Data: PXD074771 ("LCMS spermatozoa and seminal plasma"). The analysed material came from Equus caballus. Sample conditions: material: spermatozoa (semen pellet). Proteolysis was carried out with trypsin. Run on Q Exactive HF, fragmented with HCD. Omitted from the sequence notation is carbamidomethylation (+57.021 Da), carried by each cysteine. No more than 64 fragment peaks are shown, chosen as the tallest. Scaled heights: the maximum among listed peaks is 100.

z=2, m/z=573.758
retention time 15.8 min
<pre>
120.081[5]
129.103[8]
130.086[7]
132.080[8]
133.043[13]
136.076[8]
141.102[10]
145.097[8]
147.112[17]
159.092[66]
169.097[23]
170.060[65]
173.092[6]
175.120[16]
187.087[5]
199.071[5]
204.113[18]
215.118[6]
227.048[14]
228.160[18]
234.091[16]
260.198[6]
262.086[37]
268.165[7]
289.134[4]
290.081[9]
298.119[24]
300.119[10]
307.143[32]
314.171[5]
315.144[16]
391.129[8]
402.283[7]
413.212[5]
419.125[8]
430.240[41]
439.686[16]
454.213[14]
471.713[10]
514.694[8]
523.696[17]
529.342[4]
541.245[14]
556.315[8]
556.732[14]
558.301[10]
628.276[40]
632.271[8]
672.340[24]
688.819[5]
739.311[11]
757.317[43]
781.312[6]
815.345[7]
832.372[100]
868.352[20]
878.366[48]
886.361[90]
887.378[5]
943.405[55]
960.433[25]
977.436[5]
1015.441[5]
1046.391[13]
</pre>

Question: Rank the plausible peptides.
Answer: WQCNQPSAR
Confidence in the match: confident, 99%

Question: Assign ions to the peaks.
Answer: 133.043 Imm-C(cam) | 159.092 Imm-W | 175.120 y1 | 298.119 b2-NH3 | 315.144 b2 | 413.212 y4-NH3 | 430.240 y4 | 471.713 y8-H2O²⁺ | 558.301 y5 | 672.340 y6 | 815.345 y7-NH3 | 832.372 y7 | 943.405 y8-NH3 | 960.433 y8
Looks chimeric with: TCEESSFCK [z=2] - 147.112 y1 | 262.086 b2 | 307.143 y2 | 391.129 b3 | 454.213 y3 | 541.245 y4 | 628.276 y5 | 757.317 y6 | 886.361 y7 | 1046.391 y8